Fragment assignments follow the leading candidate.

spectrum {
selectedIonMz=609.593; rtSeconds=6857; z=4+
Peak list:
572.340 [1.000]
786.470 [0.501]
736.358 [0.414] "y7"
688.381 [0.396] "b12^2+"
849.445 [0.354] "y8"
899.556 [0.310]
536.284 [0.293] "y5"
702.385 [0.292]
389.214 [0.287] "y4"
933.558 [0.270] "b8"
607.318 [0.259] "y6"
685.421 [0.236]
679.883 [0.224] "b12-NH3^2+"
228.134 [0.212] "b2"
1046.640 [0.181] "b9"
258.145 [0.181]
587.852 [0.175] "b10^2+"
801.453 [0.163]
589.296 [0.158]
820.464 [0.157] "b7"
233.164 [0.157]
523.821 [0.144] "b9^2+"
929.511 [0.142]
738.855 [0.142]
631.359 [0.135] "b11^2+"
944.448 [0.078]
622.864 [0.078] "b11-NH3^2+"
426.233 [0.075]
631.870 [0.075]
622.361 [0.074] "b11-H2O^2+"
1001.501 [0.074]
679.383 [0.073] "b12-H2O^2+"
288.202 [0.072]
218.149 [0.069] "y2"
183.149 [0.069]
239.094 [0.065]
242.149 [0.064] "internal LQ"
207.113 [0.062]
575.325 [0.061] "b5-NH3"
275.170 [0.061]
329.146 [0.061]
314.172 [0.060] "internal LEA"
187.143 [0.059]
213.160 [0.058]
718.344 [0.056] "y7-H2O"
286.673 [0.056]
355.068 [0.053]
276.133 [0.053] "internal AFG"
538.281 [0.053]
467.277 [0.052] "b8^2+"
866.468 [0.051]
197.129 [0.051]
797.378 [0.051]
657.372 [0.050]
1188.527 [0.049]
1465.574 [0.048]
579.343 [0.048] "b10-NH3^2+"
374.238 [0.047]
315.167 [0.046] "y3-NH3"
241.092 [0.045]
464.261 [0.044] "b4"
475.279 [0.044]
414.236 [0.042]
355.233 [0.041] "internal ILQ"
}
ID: VQHVKDIILQSNPLLEAFGNAK via the M+1 peak
Probability: 0.90
Calculated mass: 2433.3380 Da | Bonds covered: 14 of 21
Probably mixed in: IFQEALVQITLPTVQK (3+), giving y2 at 275.170, y3 at 374.238, y5 at 572.340, b5 at 589.296, y6 at 685.421, b6 at 702.385, y7 at 786.470, b7 at 801.453, y8 at 899.556, b8 at 929.511

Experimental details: Taxonomy: Homo sapiens. The sample: material: extracellular vesicles from monocyte-derived macrophages. For digestion, trypsin was used. Fragment ions were generated by HCD.